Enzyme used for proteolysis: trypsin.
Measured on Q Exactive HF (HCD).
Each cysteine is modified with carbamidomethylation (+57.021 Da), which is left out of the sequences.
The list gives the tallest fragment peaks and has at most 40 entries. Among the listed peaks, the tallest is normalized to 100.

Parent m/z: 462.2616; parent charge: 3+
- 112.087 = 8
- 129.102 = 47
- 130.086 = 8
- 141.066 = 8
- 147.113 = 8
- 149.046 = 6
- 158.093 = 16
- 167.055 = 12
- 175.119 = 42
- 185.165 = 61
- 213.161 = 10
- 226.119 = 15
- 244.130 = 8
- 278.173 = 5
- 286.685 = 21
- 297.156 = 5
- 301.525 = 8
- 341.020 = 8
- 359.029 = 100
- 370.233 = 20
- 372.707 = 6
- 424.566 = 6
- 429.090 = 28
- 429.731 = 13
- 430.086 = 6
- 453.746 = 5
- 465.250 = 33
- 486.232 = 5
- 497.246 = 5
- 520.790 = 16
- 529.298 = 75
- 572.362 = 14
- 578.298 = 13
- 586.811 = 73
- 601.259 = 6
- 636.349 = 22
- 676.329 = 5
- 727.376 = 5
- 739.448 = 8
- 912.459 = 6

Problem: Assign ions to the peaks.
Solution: 175.12: y1 +R; 572.36: y4 +QLR; 286.69: y4 2+; 372.71: y6 2+ +GD; 429.73: y7 2+ +N; 465.25: y8 2+ +A; 529.30: y9 2+ +K; 586.81: y10 2+ +D; 636.35: y11 2+ +V; 424.57: y11 3+; 213.16: b2 +IV; 158.09: y1-NH3; 278.17: y4-NH3 2+; 912.46: y8-NH3; 520.79: y9-NH3 2+; 578.30: y10-NH3 2+; 185.17: a2; 244.13: DK internal; 112.09: Imm-R-NH3

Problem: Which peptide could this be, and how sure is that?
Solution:
1. IVDKANGDQLRR	high